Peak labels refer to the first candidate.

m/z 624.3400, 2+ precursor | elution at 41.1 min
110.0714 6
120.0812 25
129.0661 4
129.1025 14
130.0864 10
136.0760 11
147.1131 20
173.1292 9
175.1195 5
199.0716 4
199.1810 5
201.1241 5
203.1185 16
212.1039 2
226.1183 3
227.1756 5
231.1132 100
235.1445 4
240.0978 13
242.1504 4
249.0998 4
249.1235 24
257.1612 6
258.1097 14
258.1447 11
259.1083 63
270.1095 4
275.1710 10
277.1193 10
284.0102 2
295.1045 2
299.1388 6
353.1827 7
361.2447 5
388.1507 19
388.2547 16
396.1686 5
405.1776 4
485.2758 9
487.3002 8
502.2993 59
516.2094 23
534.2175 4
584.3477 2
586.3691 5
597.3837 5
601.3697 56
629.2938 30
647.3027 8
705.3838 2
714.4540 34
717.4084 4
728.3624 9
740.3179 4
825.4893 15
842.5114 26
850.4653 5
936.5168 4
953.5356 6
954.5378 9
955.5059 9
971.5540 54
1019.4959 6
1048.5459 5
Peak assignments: 120.0812 -> imm. F, 129.1025 -> y_1-H2O, 130.0864 -> y_1-NH3, 147.1131 -> y_1, 240.0978 -> internal-EQ-H2O, 242.1504 -> internal-QL, 249.1235 -> a_2, 257.1612 -> y_2-H2O, 258.1097 -> internal-EQ, 258.1447 -> y_2-NH3, 259.1083 -> b_2-H2O, 275.1710 -> y_2, 277.1193 -> b_2, 388.1507 -> b_3-H2O, 388.2547 -> y_3, 405.1776 -> internal-FEQ, 485.2758 -> y_4-NH3, 502.2993 -> y_4, 516.2094 -> b_4-H2O, 534.2175 -> b_4, 584.3477 -> y_5-NH3, 601.3697 -> y_5, 629.2938 -> b_5-H2O, 647.3027 -> b_5, 714.4540 -> y_6, 728.3624 -> b_6-H2O, 825.4893 -> y_7-NH3, 842.5114 -> y_7, 953.5356 -> y_8-H2O, 954.5378 -> y_8-NH3, 955.5059 -> b_8-H2O, 971.5540 -> y_8
Peptide candidates:
1) [Acetyl]-SFEQLVNLQK: high
Molecular formula: C56H90N14O18 | Theoretical neutral mass: 1246.6558 Da | Error: +7.8 ppm | Species: Homo sapiens | Neutral mass: 1246.665 Da | Order not fixed by the main ion series: S1-F2

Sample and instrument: In terms of species, the sample is from Homo sapiens. Peptides were generated by digestion with trypsin. The technique used to fragment the peptides was HCD.